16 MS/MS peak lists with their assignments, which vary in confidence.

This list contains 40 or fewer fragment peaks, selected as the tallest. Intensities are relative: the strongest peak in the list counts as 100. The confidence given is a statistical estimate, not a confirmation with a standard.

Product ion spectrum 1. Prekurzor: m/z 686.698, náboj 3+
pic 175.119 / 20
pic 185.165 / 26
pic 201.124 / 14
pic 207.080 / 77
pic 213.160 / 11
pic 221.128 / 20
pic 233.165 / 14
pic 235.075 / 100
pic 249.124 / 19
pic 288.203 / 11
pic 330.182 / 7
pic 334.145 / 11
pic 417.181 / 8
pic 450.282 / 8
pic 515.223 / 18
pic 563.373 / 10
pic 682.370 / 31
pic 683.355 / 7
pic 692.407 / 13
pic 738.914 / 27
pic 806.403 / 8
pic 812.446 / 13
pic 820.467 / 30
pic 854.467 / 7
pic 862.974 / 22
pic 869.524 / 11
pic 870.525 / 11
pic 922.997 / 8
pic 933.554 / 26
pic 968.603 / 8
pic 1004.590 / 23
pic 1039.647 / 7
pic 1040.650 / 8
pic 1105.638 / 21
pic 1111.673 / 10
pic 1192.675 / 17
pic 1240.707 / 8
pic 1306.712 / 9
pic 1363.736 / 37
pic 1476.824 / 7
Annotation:
175.119,y1
201.124,int(VT)
207.080,a2
221.128,int(TF-CO)
235.075,b2
249.124,int(TF)
334.145,b3
417.181,b4-H2O
450.282,y3
563.373,y4
682.370,y12++
692.407,y5
738.914,y13++
812.446,y14++
820.467,y6
854.467,y15-NH3++
862.974,y15++
933.554,y7
1004.590,y8
1105.638,y9
1192.675,y10
1306.712,y11
1363.736,y12
1476.824,y13
Likeliest peptide: M[Dioxidation]AVTFIGNSTAIQELFKR (confidence 0.85)
Calculated mass: 2057.0616 Da
Measured neutral mass: 2057.072 Da

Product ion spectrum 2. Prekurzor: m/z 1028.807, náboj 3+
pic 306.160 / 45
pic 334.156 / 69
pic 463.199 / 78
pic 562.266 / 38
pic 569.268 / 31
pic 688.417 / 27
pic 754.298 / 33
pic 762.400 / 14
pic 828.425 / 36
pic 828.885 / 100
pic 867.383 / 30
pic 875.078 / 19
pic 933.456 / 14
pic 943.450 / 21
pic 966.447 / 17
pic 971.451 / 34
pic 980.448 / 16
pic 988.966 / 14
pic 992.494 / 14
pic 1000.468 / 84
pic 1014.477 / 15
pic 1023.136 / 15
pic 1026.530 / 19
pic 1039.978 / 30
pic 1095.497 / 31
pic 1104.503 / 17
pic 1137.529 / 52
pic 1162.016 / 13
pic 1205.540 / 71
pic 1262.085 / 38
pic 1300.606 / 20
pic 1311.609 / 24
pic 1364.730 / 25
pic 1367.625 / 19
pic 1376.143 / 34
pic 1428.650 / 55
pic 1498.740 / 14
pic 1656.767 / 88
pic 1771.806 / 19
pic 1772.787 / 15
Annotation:
306.160,a2
334.156,b2
463.199,b3
562.266,b4
569.268,y10++
828.425,y7
828.885,y15++
943.450,y8
971.451,y18++
1000.468,y9
1023.136,prec-NH3+++
1039.978,y19++
1095.497,y20-H2O++
1104.503,y20++
1137.529,y10
1162.016,y21++
1205.540,y22++
1262.085,y23++
1300.606,y11
1311.609,y24++
1367.625,y25-NH3++
1376.143,y25++
1428.650,b12
1656.767,y15
1771.806,y16
Likeliest peptide: FWEVISDEHGIDPTGTYHGDSD[Dehydrated]LQLDR (confidence 0.35); else FWEVISDEHGIDPTGTYHGDSDLQLD[Dehydrated]R (confidence 0.35); else FWEVISDEHGIDPTGTYHGDS[Dehydrated]DLQLDR (confidence 0.15)
Too few site-determining ions to place the modification firmly.
Measured neutral mass: 3083.399 Da

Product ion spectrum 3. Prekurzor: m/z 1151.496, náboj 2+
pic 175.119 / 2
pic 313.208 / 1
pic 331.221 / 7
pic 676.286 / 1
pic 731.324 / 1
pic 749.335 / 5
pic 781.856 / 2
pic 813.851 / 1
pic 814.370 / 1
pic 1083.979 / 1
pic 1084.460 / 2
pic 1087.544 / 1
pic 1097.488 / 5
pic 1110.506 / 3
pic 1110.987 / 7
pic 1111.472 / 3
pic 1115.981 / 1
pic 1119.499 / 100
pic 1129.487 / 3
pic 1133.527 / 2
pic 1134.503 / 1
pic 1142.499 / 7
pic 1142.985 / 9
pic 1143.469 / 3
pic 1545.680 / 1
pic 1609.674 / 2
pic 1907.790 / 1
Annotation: none made
Likeliest peptide: no confident match
Measured neutral mass: 2300.977 Da

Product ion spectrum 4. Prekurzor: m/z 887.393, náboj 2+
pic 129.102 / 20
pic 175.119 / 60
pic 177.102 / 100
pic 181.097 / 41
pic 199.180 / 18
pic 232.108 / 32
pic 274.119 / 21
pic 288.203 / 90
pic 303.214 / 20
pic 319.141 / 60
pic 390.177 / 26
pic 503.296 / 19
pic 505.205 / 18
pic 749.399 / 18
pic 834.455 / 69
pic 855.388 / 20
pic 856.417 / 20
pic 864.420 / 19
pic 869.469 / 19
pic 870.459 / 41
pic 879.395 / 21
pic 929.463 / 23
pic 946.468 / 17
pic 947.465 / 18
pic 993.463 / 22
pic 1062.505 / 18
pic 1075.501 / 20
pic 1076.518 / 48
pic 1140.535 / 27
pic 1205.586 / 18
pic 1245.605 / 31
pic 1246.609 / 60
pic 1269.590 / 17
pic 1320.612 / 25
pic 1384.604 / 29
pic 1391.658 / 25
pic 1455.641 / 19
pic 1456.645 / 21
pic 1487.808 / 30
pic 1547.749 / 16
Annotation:
175.119,y1
177.102,a1
303.214,y2
319.141,b2
390.177,b3
503.296,y4
505.205,b4
749.399,y6
855.388,prec-CH4SO++
864.420,y7
929.463,y8-CH4SO
993.463,y8
1140.535,y9
1205.586,y10-CH4SO
1269.590,y10
1320.612,y11-CH4SO
1384.604,y11
1455.641,y12
1456.645,y12 13C
Likeliest peptide: [Carbamidomethyl]-FNADEFEDM[Oxidation]VAEKR (confidence 0.70)
Measured neutral mass: 1772.771 Da

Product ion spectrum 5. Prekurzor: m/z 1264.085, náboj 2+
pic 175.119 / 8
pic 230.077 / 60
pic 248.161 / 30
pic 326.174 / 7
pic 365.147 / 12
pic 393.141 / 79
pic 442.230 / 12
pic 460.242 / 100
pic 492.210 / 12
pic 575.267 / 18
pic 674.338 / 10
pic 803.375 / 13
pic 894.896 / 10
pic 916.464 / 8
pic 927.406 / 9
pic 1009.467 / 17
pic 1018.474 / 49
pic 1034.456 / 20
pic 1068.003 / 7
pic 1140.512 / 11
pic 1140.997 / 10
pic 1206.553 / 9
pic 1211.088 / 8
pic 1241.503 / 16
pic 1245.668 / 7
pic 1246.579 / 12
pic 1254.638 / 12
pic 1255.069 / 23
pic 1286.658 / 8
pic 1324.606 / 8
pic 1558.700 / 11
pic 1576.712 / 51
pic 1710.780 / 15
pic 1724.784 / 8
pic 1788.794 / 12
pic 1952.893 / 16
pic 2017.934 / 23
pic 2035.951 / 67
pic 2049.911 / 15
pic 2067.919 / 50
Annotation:
230.077,b2
248.161,y2
326.174,int(VPE)
365.147,a3
393.141,b3
442.230,y4-H2O
460.242,y4
492.210,b4
575.267,y5
674.338,y6
803.375,y7
916.464,y8
1009.467,y18-H2O++
1018.474,y18++
1068.003,y19++
1206.553,y21++
1241.503,b11
1255.069,prec-H2O++
1286.658,y11
1710.780,y15
1724.784,b15
1952.893,b17
2017.934,y18-H2O
2035.951,y18
2049.911,b18-H2O
2067.919,b18
Likeliest peptide: DNYVPEVSALDQEIIEVDPDTK and a potassium ion in place of a proton (+37.956 Da), position not fixed by the fragments (confidence 0.90)
Measured neutral mass: 2526.155 Da

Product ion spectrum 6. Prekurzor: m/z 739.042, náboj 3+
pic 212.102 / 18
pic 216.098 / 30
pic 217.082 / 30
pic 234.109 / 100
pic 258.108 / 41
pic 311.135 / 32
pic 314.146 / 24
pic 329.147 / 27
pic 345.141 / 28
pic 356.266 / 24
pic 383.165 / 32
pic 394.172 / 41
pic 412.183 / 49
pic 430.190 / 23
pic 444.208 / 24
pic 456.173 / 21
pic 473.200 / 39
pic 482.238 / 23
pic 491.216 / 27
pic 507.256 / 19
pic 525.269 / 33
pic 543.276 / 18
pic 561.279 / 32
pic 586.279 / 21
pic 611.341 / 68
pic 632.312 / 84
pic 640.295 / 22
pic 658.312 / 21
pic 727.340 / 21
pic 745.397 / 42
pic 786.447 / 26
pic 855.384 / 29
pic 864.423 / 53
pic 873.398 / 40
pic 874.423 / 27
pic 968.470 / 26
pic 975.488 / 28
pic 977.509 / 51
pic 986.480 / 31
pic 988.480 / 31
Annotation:
345.141,int(NET)
356.266,b3
456.173,int(DPNE)
561.279,y5
632.312,y6
745.397,y7
786.447,b6
988.480,y9
Likeliest peptide: KKVW[Oxidation]LDPNETNEIANANSR (confidence 0.35)
Measured neutral mass: 2214.104 Da

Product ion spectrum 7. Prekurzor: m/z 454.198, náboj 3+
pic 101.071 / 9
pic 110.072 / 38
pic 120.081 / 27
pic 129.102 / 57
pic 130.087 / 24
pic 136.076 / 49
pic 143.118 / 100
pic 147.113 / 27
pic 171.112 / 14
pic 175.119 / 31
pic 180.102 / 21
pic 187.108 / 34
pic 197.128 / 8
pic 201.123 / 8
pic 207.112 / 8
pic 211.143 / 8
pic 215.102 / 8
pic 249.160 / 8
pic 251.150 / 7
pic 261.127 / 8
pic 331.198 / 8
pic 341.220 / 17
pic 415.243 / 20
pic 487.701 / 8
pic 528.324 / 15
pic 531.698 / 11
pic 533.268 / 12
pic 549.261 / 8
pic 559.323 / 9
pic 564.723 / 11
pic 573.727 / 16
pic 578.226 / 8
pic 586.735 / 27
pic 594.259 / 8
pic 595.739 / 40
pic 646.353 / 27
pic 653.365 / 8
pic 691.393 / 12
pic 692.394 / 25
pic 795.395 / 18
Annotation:
129.102,y1-H2O
130.087,y1-NH3
143.118,a2
147.113,y1
171.112,b2
487.701,y8++
586.735,y10-H2O++
595.739,y10++
Likeliest peptide: GLSEDTTEETLK + a calcium ion in place of two protons (+37.947 Da) (site open) (confidence 0.40)
Measured neutral mass: 1359.572 Da

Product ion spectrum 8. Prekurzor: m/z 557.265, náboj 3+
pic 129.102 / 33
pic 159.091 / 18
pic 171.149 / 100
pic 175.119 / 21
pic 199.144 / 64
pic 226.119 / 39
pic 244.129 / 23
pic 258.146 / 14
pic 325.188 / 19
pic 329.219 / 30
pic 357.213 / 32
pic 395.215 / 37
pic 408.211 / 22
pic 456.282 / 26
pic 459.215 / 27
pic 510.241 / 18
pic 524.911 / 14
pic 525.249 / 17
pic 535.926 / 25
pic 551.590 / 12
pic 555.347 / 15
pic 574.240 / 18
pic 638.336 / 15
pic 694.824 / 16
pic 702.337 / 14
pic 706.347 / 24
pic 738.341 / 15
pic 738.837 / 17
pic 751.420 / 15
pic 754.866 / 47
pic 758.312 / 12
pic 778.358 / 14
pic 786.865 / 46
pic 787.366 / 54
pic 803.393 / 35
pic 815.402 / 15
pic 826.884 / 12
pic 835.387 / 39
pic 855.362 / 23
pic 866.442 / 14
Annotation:
159.091,imm. W
175.119,y1
357.213,int(DLK)
395.215,y3-CH4SO
408.211,y6++
459.215,y3
510.241,y4-CH4SO
524.911,y13+++
525.249,y13+++ 13C
551.590,prec-NH3+++
574.240,y4
638.336,y5-CH4SO
694.824,y11++
702.337,y5
738.341,y12++
738.837,y12++ 13C
751.420,y6-CH4SO
754.866,y13-CH4SO++
778.358,y13-NH3++
786.865,y13++
787.366,y13++ 13C
835.387,prec++
855.362,b8
866.442,y7-CH4SO
Likeliest peptide: PPSGSWQDLKDHM[Oxidation]R (confidence 0.95)
Calculated mass: 1668.7678 Da
Measured neutral mass: 1668.773 Da

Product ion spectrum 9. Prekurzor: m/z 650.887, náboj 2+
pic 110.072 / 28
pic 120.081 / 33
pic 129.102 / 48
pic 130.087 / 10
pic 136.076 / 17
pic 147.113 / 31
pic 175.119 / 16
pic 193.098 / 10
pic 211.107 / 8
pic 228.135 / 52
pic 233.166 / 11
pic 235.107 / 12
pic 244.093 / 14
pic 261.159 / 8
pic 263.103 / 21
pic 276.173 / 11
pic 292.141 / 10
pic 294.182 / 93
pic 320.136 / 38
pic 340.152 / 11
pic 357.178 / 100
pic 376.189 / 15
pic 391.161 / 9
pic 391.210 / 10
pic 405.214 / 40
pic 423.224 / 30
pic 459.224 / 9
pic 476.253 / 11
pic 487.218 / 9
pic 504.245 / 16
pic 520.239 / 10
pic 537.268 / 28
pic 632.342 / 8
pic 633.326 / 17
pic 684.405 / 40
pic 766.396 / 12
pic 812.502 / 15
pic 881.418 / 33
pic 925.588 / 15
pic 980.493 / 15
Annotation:
120.081,imm. F
175.119,y1
235.107,a2
263.103,b2
376.189,b3
684.405,y5
812.502,y6
925.588,y7
Likeliest peptide: DFLLKPE[Carbamidomethyl]LLR (confidence 0.70)
Measured neutral mass: 1299.759 Da

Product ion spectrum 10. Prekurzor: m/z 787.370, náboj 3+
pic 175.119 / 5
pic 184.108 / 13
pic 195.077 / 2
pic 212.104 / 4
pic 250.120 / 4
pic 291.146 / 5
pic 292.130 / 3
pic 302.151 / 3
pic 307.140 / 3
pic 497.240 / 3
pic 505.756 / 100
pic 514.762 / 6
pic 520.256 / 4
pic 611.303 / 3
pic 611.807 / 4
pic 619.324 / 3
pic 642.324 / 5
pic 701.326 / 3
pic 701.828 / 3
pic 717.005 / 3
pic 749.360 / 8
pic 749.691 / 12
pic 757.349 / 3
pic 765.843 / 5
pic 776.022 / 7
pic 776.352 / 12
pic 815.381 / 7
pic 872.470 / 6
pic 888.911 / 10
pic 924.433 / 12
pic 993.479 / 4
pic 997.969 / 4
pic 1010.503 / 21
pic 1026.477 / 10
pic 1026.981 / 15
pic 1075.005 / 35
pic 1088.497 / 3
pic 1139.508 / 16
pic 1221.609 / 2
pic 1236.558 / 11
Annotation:
175.119,y1
184.108,a2
195.077,b2-NH3
212.104,b2
291.146,b3-H2O
292.130,b3-NH3
302.151,int(PGF)
497.240,y9-NH3++
505.756,y9++
520.256,int(PGFAF)
619.324,int(PGFAFV)
642.324,y6
701.326,y12++
701.828,y12++ 13C
717.005,y19+++
749.360,y20+++
749.691,y20+++ 13C
757.349,y7
765.843,y13++
815.381,y14++
888.911,y15++
924.433,y16++
993.479,y9-NH3
997.969,y17++
1010.503,y9
1026.477,y18++
1026.981,y18++ 13C
1075.005,y19++
1236.558,y11-H2O
Likeliest peptide: NPPGFAFVEFEDPRDAED[Dehydrated]AVR (confidence 0.55); else NPPGFAFVEFEDPRDAE[Dehydrated]DAVR (confidence 0.25)
Too few site-determining ions to place the modification firmly.
Measured neutral mass: 2359.088 Da

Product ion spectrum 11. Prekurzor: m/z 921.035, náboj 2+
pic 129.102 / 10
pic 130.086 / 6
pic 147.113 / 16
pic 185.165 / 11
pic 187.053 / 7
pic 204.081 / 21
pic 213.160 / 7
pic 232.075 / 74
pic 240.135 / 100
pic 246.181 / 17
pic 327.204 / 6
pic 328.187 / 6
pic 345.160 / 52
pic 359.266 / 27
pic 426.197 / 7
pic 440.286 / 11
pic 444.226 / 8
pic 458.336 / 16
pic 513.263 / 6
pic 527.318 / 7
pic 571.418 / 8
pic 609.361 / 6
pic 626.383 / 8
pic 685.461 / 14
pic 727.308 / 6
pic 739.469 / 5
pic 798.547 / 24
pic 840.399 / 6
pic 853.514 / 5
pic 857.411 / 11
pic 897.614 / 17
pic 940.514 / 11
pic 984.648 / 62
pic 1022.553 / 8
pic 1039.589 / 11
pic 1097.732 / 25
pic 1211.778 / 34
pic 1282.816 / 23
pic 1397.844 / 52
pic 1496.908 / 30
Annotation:
129.102,y1-H2O
130.086,y1-NH3
147.113,y1
185.165,int(IV-CO)
204.081,a2
213.160,int(IV)
232.075,b2
246.181,y2
327.204,int(VLN)
328.187,int(IVD)
345.160,b3
359.266,y3
440.286,int(VLNL)
444.226,b4
458.336,y4
571.418,y5
685.461,y6
727.308,b7-NH3
798.547,y7
840.399,b8-NH3
897.614,y8
984.648,y9
1097.732,y10
1211.778,y11
1282.816,y12
1397.844,y13
1496.908,y14
Likeliest peptide: GC[Propionamide]IVDANLSVLNLVIVK (confidence 0.75)
Measured neutral mass: 1840.055 Da

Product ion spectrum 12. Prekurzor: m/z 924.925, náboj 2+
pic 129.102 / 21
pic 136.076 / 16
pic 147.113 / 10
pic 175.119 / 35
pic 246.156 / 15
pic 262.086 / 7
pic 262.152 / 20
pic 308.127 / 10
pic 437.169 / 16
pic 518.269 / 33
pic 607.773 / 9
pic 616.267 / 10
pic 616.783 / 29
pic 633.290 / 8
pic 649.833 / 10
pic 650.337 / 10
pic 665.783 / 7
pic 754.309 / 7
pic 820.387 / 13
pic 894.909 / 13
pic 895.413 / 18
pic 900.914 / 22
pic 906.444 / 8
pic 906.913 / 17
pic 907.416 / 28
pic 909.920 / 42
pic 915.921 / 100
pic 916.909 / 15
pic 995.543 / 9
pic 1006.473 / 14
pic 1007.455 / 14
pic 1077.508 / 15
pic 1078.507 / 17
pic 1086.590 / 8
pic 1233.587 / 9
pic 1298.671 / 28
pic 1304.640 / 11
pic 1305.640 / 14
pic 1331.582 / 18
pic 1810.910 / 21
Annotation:
136.076,imm. Y
175.119,y1
262.152,y2
437.169,int(IAD[Cation:Ca]V)
518.269,y4
616.267,y5-NH3
633.290,y5
665.783,y11-NH3++
754.309,b7
915.921,prec-H2O++
1078.507,y9-NH3
1331.582,b12
Likeliest peptide: YGPIADVSIVYDQQSR with a calcium ion in place of two protons (+37.947 Da); the site is not settled (confidence 0.40)
Measured neutral mass: 1847.835 Da

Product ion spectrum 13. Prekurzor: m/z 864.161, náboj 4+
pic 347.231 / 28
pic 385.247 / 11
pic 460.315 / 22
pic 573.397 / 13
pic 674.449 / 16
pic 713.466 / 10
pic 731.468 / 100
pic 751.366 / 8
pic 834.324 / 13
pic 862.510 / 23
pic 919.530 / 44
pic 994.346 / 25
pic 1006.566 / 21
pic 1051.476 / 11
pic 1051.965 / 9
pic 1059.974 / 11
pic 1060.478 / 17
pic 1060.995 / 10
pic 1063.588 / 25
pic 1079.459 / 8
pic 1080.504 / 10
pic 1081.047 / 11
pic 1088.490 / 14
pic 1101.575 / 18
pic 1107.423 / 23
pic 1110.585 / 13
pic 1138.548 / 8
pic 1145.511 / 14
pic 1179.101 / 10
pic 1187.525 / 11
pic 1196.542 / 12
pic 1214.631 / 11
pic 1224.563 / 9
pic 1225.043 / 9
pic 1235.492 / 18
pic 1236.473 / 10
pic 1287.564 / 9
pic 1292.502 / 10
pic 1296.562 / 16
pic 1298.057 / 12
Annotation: none made
Likeliest peptide: unassigned
Measured neutral mass: 3452.615 Da

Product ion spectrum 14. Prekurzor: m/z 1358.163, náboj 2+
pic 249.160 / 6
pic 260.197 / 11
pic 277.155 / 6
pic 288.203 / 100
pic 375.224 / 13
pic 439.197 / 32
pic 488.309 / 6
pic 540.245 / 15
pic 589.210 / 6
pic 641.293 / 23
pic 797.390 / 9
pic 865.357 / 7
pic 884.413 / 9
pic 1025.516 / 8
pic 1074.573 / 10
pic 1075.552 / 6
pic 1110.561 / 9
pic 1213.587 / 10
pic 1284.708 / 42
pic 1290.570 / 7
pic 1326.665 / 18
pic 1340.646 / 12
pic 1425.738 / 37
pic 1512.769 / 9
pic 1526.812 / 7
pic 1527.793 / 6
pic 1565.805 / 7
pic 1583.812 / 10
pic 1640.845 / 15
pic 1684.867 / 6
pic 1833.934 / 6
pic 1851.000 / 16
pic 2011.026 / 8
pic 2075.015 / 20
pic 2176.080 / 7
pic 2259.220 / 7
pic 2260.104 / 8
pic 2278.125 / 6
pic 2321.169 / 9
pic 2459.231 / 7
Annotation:
288.203,y2
439.197,y3
540.245,y4
641.293,y5
797.390,y7
884.413,y8
1213.587,b11
1290.570,y12
1326.665,b12
1425.738,b13
1512.769,b14
1565.805,b15-H2O
1583.812,b15
1684.867,b16
2011.026,b20-CH4SO
2075.015,b20
2176.080,b21
Likeliest peptide: LTTPTYGDLNHLVSATM[Oxidation]SGVTTC[Trioxidation]LR (confidence 0.90)
Calculated mass: 2714.2891 Da
Measured neutral mass: 2714.311 Da

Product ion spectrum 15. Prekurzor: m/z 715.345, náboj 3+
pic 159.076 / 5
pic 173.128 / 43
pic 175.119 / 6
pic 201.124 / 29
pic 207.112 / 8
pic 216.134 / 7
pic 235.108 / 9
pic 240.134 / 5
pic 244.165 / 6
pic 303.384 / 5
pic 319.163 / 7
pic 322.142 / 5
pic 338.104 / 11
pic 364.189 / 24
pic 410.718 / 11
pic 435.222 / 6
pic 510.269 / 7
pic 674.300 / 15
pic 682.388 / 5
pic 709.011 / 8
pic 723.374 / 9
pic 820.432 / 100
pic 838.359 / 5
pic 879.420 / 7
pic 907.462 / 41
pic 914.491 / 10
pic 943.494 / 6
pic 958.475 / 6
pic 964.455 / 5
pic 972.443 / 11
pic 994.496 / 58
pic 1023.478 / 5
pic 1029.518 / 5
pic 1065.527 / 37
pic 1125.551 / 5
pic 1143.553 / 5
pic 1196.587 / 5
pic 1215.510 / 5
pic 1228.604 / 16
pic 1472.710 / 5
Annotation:
173.128,a2
201.124,b2
240.134,b3-H2O
435.222,y9-H2O++
879.420,y17++
972.443,y19++
1125.551,y11
1196.587,y12
1472.710,y14
Likeliest peptide: VTGEADVEFATHED[Dehydrated]AVAAMAK (confidence 0.10); else VTGEADVEFAT[Dehydrated]HEDAVAAMAK (confidence 0.10); else VTGEADVEFATHE[Dehydrated]DAVAAMAK (confidence 0.05); else VTGEAD[Dehydrated]VEFATHEDAVAAMAK (confidence 0.05)
Too few site-determining ions to place the modification firmly.
Measured neutral mass: 2143.013 Da

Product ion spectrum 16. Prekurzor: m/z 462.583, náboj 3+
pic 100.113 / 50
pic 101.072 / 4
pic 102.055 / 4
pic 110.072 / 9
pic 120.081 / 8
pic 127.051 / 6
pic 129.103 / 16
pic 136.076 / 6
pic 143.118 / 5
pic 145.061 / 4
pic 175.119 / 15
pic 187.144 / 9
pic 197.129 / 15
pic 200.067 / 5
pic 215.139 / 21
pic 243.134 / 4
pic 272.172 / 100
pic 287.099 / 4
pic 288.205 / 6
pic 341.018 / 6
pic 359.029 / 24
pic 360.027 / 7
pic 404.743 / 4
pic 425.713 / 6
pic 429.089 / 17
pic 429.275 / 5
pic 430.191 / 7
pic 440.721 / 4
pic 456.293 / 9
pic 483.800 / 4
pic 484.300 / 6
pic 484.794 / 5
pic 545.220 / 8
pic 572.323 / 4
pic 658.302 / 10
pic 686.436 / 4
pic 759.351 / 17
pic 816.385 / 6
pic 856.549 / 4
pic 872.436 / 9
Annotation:
102.055,a1
175.119,y1
215.139,a2
243.134,b2
272.172,y2
430.191,int(DEK[Carbamidomethyl])
545.220,int(DEK[Carbamidomethyl]D)
816.385,y6
Likeliest peptide: ELLTLDEK[Carbamidomethyl]DPR (confidence 0.30); else ELLTLDEKD[Carbamidomethyl]PR (confidence 0.25); else ELLTLDE[Carbamidomethyl]KDPR (confidence 0.10)
Too few site-determining ions to place the modification firmly.
Measured neutral mass: 1384.727 Da

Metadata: The sample is from Homo sapiens. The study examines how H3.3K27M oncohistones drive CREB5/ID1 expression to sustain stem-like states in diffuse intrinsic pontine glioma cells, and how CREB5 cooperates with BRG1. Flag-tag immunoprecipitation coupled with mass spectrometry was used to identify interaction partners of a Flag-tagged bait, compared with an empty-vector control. Experimental condition: material: anti-Flag immunoprecipitate from whole-cell lysate; extract: Flag affinity pull-down, SDS-PAGE gel bands. The peptides come from proteins digested with trypsin. How were the spectra acquired? On Q Exactive HF, using HCD.